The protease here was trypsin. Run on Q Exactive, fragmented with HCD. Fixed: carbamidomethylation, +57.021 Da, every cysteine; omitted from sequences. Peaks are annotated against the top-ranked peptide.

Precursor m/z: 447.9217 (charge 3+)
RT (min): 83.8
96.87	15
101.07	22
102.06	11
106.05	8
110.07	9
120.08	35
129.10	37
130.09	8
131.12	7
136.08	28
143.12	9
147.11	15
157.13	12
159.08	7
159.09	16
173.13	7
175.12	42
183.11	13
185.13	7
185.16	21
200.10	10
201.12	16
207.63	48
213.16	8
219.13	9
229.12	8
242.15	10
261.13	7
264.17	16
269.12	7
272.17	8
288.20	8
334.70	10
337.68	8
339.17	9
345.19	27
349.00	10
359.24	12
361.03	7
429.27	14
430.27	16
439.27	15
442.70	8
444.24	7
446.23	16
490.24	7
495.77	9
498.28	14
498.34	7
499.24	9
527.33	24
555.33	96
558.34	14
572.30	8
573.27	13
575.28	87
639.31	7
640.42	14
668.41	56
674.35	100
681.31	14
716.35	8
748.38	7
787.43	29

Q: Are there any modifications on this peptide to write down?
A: Nope.

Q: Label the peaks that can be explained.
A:
| m/z | ion |
|---|---|
| 106.05 | y1 |
| 446.23 | y4 |
| 575.28 | y5 |
| 674.35 | y6 |
| 337.68 | y6^2 |
| 787.43 | y7 |
| 345.19 | b3 |
| 555.33 | b5 |
| 668.41 | b6 |
| 527.33 | a5 |
| 640.42 | a6 |
| 102.06 | imm. E |

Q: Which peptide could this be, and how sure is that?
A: SRTPLLVERPSS
Estimated probability: 99%
Alternatives: -

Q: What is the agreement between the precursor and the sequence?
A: We calculate m/z 447.9210, so the error is +1.5 ppm.

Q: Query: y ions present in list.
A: y1, y4, y5, y6 and y7.

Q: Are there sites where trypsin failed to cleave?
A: 1, on the C-terminal side of R2.